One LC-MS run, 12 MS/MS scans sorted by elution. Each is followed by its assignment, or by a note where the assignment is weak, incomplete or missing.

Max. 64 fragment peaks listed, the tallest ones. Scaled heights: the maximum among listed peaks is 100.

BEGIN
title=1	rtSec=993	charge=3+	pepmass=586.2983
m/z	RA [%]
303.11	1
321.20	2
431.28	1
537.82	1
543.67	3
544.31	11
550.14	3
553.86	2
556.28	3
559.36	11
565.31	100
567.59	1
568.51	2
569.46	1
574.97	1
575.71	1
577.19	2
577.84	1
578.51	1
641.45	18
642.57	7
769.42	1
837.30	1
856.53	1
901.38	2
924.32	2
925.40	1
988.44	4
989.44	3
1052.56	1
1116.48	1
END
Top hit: M(ox)REM(ox)YSASKPLKGAR
Match confidence: high, 90%
Assignments: 321.20: y6++ | 544.31: y5+ | 641.45: y6+ | 642.57: y6+ isotope | 856.53: y8+ | 901.38: b7+ | 988.44: b8+ | 989.44: b8+ isotope | 1116.48: b9+

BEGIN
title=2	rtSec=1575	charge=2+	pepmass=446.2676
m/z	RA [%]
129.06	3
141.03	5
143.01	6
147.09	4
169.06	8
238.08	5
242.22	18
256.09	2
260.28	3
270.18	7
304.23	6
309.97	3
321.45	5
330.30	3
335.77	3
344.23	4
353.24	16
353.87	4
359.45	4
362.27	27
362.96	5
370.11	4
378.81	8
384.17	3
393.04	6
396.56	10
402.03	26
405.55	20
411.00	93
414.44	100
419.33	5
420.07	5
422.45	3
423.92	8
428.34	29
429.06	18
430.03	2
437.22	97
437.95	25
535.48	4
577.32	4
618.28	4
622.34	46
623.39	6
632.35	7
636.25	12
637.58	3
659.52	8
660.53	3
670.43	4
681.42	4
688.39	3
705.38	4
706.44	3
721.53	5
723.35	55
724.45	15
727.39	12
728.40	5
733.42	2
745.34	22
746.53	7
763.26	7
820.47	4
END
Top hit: APTAPLPPK
Match confidence: low, 55%
Next best: PATKSFIK [very low, 10%]; another sequence or form [very low, 35%]
Assignments for the first candidate: 129.06: y1-H2O+ | 141.03: a2+ | 147.09: y1+ | 169.06: b2+ | 242.22: a3+ | 270.18: b3+ | 353.24: y7-H2O++ | 362.27: y7++ | 411.00: y8++ | 420.07: b5-H2O+ | 437.22: p-H2O++ | 622.34: y6+ | 623.39: y6+ isotope | 705.38: y7-H2O+ | 723.35: y7+ | 724.45: y7+ isotope | 727.39: b8-H2O+ | 728.40: b8-H2O+ isotope | 745.34: b8+ | 746.53: b8+ isotope | 820.47: y8+

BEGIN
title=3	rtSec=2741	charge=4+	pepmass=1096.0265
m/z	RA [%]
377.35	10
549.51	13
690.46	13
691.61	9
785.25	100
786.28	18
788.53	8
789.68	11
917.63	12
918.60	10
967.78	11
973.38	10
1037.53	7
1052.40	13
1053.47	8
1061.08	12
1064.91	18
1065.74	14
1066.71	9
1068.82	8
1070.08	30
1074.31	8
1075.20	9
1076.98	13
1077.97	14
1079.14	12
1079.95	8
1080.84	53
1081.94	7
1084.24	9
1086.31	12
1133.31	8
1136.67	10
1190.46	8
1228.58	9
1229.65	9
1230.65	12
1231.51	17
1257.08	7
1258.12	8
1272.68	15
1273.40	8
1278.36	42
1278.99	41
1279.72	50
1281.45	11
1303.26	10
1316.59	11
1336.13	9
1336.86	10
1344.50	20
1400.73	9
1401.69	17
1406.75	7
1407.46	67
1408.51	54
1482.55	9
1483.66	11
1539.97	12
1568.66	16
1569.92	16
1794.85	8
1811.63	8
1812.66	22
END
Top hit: SGYKIPELSQSLDYIQVM(ox)TYDLHDPKDGYTGENSPLYK
Match confidence: high, 90%
Assignments: 549.51: b5+ | 785.25: y14++ | 967.78: y17++ | 1190.46: b11+ | 1228.58: y11+ | 1229.65: y11+ isotope | 1230.65: y21++ | 1278.36: y33+++ | 1279.72: y22++ | 1281.45: b22++ | 1344.50: y23++ | 1400.73: y24++ or b13-H2O+ | 1401.69: b13-NH3+ | 1407.46: b24++ | 1482.55: y25++ | 1539.97: y26++ | 1568.66: y14+

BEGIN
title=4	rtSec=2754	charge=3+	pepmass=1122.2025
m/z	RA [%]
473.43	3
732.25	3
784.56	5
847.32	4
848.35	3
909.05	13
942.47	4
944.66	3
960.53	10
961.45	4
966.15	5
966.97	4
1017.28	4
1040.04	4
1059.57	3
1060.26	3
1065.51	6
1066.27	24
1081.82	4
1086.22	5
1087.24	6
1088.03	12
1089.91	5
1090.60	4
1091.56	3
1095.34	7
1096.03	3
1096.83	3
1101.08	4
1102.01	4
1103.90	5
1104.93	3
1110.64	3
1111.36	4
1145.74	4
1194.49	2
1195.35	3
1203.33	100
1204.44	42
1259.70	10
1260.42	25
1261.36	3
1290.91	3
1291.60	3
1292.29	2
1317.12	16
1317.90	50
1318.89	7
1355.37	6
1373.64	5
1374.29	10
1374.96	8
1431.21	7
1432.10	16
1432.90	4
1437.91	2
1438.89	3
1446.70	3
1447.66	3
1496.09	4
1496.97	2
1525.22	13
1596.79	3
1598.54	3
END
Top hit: VAFGEDIDLPETFDAREQWSNC(cam)PTIGQIR
Match confidence: high, 90%
Assignments: 473.43: y4+ | 732.25: b7+ | 784.56: y7+ | 847.32: b8+ | 848.35: b8+ isotope | 942.47: b9-H2O+ | 960.53: b9+ | 961.45: b9+ isotope | 966.15: y16++ | 1110.64: b19++ | 1203.33: y20++ | 1259.70: y21++ | 1317.12: y22++ | 1373.64: y23++ | 1431.21: y24++ | 1446.70: b25++

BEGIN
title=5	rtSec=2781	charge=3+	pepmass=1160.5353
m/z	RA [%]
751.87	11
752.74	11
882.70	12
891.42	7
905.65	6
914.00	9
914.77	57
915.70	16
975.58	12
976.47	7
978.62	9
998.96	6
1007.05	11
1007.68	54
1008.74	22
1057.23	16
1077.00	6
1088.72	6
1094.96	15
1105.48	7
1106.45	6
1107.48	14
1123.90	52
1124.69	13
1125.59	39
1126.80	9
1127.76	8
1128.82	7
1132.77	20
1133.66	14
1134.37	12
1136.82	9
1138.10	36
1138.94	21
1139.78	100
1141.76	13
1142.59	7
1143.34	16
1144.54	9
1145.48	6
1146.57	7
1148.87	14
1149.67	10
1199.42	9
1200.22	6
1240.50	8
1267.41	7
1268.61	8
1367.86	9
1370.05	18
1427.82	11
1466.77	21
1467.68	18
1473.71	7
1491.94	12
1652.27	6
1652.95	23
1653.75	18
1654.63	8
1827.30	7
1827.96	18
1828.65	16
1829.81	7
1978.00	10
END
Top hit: AQWLKDNNLGGAVVWPLDM(ox)DDFSGSFC(cam)HQR
Match confidence: high, 90%
Assignments: 751.87: y12++ | 891.42: y7+ | 905.65: y15-H2O++ | 914.77: y15++ | 978.62: y8+ | 1007.68: y16++ | 1057.23: y17++ | 1107.48: y9-H2O+ | 1125.59: y9+ | 1199.42: y21++ | 1240.50: y10+ | 1268.61: b12+ | 1367.86: b13+ | 1370.05: y24++ | 1466.77: b14+ | 1467.68: b14+ isotope | 1652.95: b15+ | 1827.96: y15+ | 1978.00: b18+

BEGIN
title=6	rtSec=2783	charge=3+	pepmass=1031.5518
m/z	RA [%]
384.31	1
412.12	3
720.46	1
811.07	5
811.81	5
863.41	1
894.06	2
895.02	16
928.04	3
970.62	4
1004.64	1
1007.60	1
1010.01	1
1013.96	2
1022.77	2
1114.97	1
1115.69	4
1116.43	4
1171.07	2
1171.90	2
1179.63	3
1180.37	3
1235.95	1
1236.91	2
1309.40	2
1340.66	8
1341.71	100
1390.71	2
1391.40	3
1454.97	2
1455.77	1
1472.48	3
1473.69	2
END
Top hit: AIGAVPLIQGEYM(ox)IPC(cam)EKVSSLPTVYLK
Match confidence: high, 90%
Assignments: 412.12: b5+ | 720.46: y6+ | 811.07: y14++ | 1007.60: y9+ | 1115.69: y19++ | 1179.63: y20++ | 1390.71: y24++

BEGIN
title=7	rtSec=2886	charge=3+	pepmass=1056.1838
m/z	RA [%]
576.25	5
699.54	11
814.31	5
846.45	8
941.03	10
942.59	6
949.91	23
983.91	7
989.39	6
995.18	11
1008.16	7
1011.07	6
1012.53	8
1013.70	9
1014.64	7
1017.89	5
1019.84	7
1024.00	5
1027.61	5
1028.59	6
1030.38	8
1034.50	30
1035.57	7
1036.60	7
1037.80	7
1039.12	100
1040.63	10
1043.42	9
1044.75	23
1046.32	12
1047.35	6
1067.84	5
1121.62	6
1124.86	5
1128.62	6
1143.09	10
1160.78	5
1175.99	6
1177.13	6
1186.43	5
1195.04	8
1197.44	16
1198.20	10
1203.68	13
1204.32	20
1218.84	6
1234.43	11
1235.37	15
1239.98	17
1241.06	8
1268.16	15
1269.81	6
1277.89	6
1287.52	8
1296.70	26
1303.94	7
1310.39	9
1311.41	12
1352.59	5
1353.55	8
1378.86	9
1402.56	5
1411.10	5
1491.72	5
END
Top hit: SPYDIGKSADLNVDSIISYWKDHGAASEK
Match confidence: high, 90%
Assignments: 699.54: y7+ | 942.59: y9+ | 995.18: y27+++ | 1034.50: b10+ | 1035.57: b10+ isotope | 1124.86: y20++ | 1128.62: y10+ | 1203.68: y22++ | 1378.86: y12+

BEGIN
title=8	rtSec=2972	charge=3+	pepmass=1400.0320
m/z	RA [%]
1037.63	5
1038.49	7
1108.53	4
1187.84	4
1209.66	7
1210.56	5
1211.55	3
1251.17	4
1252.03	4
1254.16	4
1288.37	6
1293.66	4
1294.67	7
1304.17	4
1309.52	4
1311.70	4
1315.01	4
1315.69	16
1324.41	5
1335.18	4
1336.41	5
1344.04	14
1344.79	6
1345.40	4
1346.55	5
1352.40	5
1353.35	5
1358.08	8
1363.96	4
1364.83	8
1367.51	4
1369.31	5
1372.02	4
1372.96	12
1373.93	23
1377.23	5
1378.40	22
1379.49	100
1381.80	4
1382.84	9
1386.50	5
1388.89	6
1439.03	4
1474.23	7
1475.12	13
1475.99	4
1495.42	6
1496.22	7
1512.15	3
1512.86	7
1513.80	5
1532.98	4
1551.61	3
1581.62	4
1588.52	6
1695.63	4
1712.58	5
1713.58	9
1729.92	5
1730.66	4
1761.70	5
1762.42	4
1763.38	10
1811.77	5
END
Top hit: AALPSHVVTM(ox)LDNFPTNLHPM(ox)SQLSAAITALNSESNFAR
Match confidence: high, 90%
Assignments: 1037.63: y9+ | 1209.66: y11+ | 1210.56: y11+ isotope | 1344.04: y25++ | 1474.23: y27++ | 1512.86: b14+ | 1513.80: b14+ isotope

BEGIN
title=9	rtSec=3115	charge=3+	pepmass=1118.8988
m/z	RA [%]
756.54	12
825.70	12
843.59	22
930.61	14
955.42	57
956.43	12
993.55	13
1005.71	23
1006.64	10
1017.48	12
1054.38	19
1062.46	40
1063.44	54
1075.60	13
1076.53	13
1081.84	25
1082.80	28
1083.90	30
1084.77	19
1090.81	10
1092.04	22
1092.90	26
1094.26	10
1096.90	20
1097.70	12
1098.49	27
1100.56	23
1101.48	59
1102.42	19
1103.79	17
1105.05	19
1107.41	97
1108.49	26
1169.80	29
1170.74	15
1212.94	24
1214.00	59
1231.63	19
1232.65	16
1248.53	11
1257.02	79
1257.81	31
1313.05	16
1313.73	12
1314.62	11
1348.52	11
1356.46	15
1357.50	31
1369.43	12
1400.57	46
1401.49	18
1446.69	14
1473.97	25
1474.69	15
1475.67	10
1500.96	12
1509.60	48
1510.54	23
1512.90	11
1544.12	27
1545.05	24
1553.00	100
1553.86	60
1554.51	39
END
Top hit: IHSAFSSLSSTINTPQGDYLLESANKLFGEK
Match confidence: very high, 99%
Assignments: 756.54: y13++ | 843.59: b8+ | 930.61: b9+ | 955.42: y17++ | 993.55: y9+ | 1005.71: y18++ | 1017.48: b10+ | 1062.46: y19++ | 1100.56: b11-H2O+ | 1169.80: y21++ | 1231.63: b12+ | 1232.65: b12+ isotope | 1257.02: y23++ | 1313.05: y24++ | 1400.57: y26++ | 1446.69: b14+ | 1473.97: y27++ | 1509.60: y28++ | 1553.00: y29++

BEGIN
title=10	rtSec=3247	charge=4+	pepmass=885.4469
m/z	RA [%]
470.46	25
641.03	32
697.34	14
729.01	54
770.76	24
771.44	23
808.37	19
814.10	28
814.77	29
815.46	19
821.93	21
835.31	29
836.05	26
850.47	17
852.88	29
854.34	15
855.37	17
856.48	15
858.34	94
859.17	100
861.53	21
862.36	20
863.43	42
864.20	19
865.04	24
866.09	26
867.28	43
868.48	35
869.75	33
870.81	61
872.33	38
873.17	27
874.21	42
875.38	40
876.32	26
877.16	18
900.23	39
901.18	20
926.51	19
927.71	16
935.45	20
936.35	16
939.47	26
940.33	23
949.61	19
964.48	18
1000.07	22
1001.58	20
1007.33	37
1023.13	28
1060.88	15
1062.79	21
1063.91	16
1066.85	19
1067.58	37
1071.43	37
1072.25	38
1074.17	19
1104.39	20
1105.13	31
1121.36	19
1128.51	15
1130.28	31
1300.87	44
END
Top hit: LNIGDLQATKETIEDVEEM(ox)LNNLPGVTSVHSR
Match confidence: high, 90%
Assignments: 470.46: y9++ | 641.03: y12++ | 697.34: y13++ | 808.37: b8-NH3+ | 870.81: b16++ | 900.23: y16++ | 926.51: b9+ | 935.45: b17++ | 939.47: y9+ | 949.61: y17++ | 1000.07: b18++ | 1007.33: y18++ | 1071.43: y19++ | 1128.51: y20++ | 1130.28: b20++ | 1300.87: b23++

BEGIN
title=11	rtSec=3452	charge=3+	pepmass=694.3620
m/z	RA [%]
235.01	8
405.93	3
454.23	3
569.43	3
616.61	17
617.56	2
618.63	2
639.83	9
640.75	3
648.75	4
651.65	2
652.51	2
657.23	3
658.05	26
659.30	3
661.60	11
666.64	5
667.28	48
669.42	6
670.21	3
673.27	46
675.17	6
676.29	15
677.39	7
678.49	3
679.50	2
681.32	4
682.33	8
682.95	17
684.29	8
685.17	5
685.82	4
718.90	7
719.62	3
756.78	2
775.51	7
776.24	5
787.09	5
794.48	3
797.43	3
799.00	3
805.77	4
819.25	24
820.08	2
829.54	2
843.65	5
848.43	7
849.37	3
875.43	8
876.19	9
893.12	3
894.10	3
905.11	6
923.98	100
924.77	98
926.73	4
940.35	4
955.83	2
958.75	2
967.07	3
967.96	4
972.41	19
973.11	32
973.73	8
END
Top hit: M(ox)SPLSIVTVLVDKIDM(ox)C(cam)K
Match confidence: very high, 99%
Assignments: 235.01: b2+ | 454.23: y3+ | 616.61: y16+++ | 669.42: y11++ | 682.33: y5+ | 718.90: y12++ | 775.51: y13++ | 819.25: y14++ | 875.43: y15++ | 923.98: y16++

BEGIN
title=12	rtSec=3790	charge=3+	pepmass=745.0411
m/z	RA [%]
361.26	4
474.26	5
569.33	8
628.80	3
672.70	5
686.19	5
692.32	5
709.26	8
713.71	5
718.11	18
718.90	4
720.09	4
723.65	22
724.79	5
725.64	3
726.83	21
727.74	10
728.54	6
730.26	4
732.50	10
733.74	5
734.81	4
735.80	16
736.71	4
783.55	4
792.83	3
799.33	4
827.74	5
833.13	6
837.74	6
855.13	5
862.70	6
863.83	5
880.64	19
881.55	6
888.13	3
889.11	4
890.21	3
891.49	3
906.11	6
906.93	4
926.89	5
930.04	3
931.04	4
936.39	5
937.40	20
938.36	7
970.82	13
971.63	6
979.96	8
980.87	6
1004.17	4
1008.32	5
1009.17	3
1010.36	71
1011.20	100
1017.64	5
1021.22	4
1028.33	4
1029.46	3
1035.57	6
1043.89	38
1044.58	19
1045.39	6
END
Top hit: NVFLSPM(ox)SISSALAMVFM(ox)GAK
Match confidence: moderate, 80%
Next best: NVFLSPMSISSALAM(ox)VFM(ox)GAK [very low, 5%]
Assignments for the first candidate: 361.26: b3+ | 474.26: b4+ | 569.33: y5+ | 709.26: b14-H2O++ or b14-NH3++ | 718.11: b14++ | 799.33: y7+ | 880.64: y17++ | 937.40: y18++ | 970.82: b18-H2O++ | 1010.36: y19++ | 1043.89: b20++

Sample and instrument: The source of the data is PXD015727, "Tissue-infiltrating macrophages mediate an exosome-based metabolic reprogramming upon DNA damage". In terms of species, the sample is from Mus musculus. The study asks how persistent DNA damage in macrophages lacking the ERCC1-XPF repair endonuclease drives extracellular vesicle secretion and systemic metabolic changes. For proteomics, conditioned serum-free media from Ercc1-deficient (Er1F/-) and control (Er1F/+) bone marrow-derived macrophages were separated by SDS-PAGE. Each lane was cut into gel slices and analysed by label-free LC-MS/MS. Conditions of this sample: run type: fraction series; material: bone marrow-derived macrophage conditioned medium; medium: serum-free medium; time: 24 hours culture; extract: SDS-PAGE gel slices, in-gel trypsin digest. Cleavage enzyme: trypsin. Instrument for these spectra: LTQ Orbitrap. Fragment m/z values are accurate only to about 0.5.